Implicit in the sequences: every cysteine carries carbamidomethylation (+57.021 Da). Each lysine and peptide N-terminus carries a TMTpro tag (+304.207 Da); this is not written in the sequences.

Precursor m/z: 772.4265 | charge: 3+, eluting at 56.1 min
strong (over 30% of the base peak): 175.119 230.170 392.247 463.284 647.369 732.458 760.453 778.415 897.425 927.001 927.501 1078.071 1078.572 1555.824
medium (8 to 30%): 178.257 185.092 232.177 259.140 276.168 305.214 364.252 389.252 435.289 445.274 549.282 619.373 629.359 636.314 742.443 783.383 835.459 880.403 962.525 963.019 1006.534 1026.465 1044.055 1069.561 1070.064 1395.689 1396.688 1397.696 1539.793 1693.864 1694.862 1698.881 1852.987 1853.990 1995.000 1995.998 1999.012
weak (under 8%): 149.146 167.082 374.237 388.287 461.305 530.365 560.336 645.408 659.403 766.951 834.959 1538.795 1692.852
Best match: SAPSIPKENFSCLTR (prob. 99%)
PTMs: only the fixed ones; Calculated mass: 2314.2600 Da; Mass error: -1.0 ppm; Bond coverage: 13 of 14; From protein: Malate dehydrogenase, cytoplasmic (Mdh1, P14152); Observed mass: 2314.258 Da
Identified fragments: 167.082 internal PS-H2O, 175.119 y(1), 185.092 internal PS, 259.140 y(2)-NH3, 276.168 y(2), 305.214 whole tag, 364.252 a(1), 389.252 y(3), 392.247 b(1), 435.289 a(2), 445.274 b(2)-H2O, 463.284 b(2), 530.365 internal PK, 549.282 y(4), 560.336 b(3), 619.373 a(4), 629.359 b(4)-H2O, 636.314 y(5), 645.408 b(7)^2, 647.369 b(4), 659.403 internal PKE, 732.458 a(5), 742.443 b(5)-H2O, 760.453 b(5), 766.951 b(9)^2, 778.415 y(10)^2, 783.383 y(6), 834.959 y(11)^2, 835.459 y(11)^2 13C, 880.403 y(7)-NH3, 897.425 y(7), 927.001 y(13)^2, 927.501 y(13)^2 13C, 962.525 y(14)^2, 963.019 y(14)^2 13C, 1026.465 y(8), 1538.795 y(10)-NH3, 1539.793 y(10)-NH3 13C, 1555.824 y(10), 1852.987 y(13), 1853.990 y(13) 13C

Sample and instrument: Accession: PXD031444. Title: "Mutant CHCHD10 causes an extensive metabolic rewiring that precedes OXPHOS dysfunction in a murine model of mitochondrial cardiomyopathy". The biological source of the sample is Mus musculus. Sample details: material: heart. Enzyme: trypsin. Fragmentation was carried out by HCD, with Orbitrap Fusion Lumos as the instrument.